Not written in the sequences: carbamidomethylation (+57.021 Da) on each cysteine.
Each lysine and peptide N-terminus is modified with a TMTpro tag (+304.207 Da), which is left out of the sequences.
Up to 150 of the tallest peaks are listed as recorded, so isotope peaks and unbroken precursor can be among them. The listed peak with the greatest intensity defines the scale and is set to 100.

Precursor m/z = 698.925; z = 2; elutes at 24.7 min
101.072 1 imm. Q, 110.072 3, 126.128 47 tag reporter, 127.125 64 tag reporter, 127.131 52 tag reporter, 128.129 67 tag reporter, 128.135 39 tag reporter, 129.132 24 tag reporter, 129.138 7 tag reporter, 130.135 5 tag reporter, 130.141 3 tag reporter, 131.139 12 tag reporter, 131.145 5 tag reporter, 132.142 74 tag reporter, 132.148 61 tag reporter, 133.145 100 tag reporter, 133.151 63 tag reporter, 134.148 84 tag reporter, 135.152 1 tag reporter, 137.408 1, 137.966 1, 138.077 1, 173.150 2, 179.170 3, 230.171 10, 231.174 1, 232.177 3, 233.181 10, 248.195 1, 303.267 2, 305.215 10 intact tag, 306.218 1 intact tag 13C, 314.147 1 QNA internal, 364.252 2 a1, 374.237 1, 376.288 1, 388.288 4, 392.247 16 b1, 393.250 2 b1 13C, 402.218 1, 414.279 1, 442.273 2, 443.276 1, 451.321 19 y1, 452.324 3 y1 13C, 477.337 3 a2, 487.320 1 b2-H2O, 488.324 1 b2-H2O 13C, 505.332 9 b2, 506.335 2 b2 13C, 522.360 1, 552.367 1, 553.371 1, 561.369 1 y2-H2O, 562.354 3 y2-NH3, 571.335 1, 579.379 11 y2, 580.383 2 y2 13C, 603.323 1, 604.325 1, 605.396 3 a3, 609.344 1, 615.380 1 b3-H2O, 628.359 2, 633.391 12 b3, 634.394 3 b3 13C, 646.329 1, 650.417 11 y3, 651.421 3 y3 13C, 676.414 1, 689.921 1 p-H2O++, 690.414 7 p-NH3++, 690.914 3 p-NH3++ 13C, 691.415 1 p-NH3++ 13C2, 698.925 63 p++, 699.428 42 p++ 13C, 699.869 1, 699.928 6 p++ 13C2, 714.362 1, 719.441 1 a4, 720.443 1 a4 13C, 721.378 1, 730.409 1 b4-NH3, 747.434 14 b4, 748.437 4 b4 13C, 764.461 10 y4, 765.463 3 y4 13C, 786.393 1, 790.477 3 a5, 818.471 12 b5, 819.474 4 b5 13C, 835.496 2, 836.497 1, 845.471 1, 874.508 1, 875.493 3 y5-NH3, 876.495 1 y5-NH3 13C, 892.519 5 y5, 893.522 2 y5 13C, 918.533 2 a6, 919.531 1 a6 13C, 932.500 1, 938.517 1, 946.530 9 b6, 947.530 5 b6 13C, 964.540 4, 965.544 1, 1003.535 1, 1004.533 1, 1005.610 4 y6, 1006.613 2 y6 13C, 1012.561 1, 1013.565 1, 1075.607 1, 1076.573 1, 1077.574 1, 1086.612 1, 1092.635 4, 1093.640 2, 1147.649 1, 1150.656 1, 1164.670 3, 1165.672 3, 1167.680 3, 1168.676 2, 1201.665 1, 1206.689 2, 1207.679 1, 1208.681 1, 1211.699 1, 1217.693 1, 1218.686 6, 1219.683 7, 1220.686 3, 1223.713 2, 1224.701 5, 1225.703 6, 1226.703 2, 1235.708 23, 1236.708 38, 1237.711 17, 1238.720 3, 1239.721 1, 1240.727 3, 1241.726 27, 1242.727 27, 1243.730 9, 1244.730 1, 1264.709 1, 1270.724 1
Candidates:
1. SLQNAQK, probability 99%
Theoretical neutral mass: 1395.8331 Da
Cleavages seen: 6 of 6
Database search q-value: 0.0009
Taxon: Homo sapiens

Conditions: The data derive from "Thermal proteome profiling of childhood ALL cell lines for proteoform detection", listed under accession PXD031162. Source species: Homo sapiens. Experimental condition: material: cells; health: childhood B cell precursor acute lymphoblastic leukemia; extract: soluble protein after heat treatment; fraction: 57. Proteolysis: trypsin. Acquired on Q Exactive HF with HCD.